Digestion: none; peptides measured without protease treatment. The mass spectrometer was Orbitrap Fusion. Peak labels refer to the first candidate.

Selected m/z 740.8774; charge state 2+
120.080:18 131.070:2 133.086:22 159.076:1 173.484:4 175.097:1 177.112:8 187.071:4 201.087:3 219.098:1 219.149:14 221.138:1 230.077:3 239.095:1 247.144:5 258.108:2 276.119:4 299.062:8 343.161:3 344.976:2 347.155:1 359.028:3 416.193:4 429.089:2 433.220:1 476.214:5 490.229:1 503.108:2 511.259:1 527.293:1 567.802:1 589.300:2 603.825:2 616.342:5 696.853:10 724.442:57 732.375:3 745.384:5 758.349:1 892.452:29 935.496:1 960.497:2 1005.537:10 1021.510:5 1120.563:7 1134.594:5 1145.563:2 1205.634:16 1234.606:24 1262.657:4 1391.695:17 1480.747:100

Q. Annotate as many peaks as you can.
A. 120.080 immonium F | 159.076 GE-CO internal | 187.071 GE internal | 201.087 y2-H2O+ | 219.098 y2+ | 219.149 a2+ | 230.077 ND internal | 247.144 b2+ | 258.108 y3-H2O+ | 276.119 y3+ | 343.161 NDI internal | 347.155 y4+ | 433.220 FER internal | 476.214 b4+ | 490.229 NDIF internal | 511.259 b8++ | 567.802 b9++ | 589.300 b5+ | 616.342 y6+ | 745.384 y7+ | 892.452 y8+ | 1005.537 y9+ | 1021.510 b8+ | 1120.563 y10+ | 1134.594 b9+ | 1205.634 b10+ | 1234.606 y11+ | 1262.657 b11+ | 1391.695 b12+ | 1480.747 precursor+

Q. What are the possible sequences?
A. FVNDIFERIAGEA
Probability correct: 99%

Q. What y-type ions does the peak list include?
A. y2, y3, y4, y6, y7, y8, y9, y10 and y11.